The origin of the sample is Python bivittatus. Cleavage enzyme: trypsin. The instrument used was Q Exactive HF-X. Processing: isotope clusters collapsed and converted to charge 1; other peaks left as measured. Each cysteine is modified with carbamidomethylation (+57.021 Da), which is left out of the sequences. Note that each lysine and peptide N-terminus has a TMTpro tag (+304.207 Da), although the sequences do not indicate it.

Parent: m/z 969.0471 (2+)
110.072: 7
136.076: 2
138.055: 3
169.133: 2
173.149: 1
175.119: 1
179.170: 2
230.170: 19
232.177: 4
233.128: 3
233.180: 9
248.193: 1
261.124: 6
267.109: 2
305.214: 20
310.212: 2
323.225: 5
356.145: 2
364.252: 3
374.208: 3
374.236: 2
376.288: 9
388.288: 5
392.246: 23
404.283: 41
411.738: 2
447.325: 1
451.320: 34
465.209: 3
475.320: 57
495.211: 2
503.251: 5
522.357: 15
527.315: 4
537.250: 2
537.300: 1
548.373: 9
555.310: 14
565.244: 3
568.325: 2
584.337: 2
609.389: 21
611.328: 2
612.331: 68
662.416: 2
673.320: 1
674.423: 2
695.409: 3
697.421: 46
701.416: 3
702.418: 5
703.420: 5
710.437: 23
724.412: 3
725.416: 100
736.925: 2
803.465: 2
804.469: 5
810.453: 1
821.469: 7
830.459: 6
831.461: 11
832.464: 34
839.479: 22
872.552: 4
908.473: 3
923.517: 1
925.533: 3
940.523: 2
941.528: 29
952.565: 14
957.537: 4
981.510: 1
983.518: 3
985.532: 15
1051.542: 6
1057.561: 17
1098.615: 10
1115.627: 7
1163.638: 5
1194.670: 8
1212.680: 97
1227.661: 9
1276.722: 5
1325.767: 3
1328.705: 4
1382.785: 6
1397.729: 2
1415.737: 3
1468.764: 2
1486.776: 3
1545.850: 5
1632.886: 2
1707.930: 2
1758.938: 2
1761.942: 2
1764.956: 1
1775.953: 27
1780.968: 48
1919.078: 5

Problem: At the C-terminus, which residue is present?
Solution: Lysine (K).

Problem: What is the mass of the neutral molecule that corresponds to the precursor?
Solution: That works out to 1936.080 Da: (m/z − 1.00728) × 2.

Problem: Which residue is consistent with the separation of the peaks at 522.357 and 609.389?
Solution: They sit 87.032 apart, and that matches serine (S) (residue mass 87.032).

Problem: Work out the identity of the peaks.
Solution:
y1 +K	451.320
y2 +A	522.357
y3 +S	609.389
y4 +T	710.437
y5 +E	839.479
y6 +I	952.565
y7 +Y	1115.627
y8 +P	1212.680
y9 +I	1325.767
y10 +G	1382.785
y11 +Y	1545.850
b1 +S	392.246
b2 +Y	555.310
b3 +G	612.331
b4 +I	725.416
b6 +PY	985.532
b7 +I	1098.615
b8 +E	1227.661
b9 +T	1328.705
b10 +S	1415.737
b11 +A	1486.776
y5-H2O	821.469
y8-H2O	1194.670
b2-H2O	537.300
b10-H2O	1397.729
b11-H2O	1468.764
a1	364.252
a2	527.315
a3	584.337
a4	697.421
a6	957.537
internal-PY-CO	233.128
internal-PY	261.124
internal-IPY	374.208
internal-PYIE	503.251
Imm-Y	136.076
intact tag	305.214

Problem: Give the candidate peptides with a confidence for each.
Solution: SYGIPYIETSAK 99%